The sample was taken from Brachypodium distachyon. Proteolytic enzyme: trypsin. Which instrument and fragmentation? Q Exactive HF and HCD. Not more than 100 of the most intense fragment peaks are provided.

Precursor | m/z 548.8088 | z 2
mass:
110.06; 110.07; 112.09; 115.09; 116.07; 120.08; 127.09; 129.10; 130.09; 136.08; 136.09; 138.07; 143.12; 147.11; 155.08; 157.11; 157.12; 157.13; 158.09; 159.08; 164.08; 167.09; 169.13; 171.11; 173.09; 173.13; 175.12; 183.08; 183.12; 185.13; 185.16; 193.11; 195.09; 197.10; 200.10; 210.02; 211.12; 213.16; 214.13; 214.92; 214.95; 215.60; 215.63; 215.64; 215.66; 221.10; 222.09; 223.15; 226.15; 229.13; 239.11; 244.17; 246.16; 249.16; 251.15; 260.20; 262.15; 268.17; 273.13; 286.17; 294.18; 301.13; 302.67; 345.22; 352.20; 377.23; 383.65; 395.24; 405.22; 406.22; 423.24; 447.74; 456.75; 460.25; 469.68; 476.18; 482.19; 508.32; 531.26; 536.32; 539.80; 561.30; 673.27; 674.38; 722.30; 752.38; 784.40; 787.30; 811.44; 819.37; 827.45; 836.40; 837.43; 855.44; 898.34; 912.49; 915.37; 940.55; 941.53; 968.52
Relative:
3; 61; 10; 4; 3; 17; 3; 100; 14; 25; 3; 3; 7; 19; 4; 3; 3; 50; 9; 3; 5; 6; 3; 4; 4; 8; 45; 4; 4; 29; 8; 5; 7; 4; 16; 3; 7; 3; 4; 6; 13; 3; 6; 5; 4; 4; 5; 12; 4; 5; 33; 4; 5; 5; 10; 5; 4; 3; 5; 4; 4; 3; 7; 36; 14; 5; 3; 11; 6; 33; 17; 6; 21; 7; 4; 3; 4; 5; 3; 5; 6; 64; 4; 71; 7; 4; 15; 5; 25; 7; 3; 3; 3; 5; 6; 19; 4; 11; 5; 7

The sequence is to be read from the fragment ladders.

The neutral mass calculated from the precursor m/z 548.8088 and charge 2+ is 1095.603 Da.

y ions read from the C-terminal end; the starting point is water plus a proton (19.018):
y1 175.12: +156.10 = R
y2 246.16: +71.04 = A
y3 345.22: +99.06 = V
y4 460.25: +115.03 = D
y5 561.30: +101.05 = T
y6 674.38: +113.08 = L/I
y7 811.44: +137.06 = H
y8 912.49: +101.05 = T
The gap from the last y ion to the whole peptide (MH+) is 184.12, which corresponds to a gap, perhaps A + L/I

b ions, from the N-terminus, starting at a proton (1.007):
b2 185.13: +184.12 = a gap, perhaps A + L/I
b3 286.17: +101.04 = T
b4 423.24: +137.07 = H
b5 536.32: +113.08 = L/I

So far the sequence reads <gap 184.12>THLTDVAR, with masses in place of the unread parts. L stands for leucine or isoleucine, which have the same mass.

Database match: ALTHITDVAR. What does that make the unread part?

Gap 184.12 -> AL (184.121)
The peptide's calculated mass is 1095.604 Da.

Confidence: 99%
Fragment annotation: 175.12 = y1, 246.16 = y2, 345.22 = y3, 460.25 = y4, 561.30 = y5, 674.38 = y6, 811.44 = y7, 406.22 = y7++, 912.49 = y8, 456.75 = y8++, 185.13 = b2, 286.17 = b3, 423.24 = b4, 536.32 = b5, 157.11 = y1-H2O, 158.09 = y1-NH3, 229.13 = y2-NH3, 447.74 = y8-H2O++, 268.17 = b3-H2O, 405.22 = b4-H2O, 157.13 = a2, 395.24 = a4, 508.32 = a5, 539.80 = precursor-H2O++, 143.12 = VA-CO internal, 171.11 = VA internal, 211.12 = TH-CO internal, 221.10 = TH-H2O internal, 223.15 = HI-CO internal, 239.11 = TH internal, 251.15 = HI internal, 352.20 = LTH internal, 110.07 = Imm-H, 112.09 = Imm-R-NH3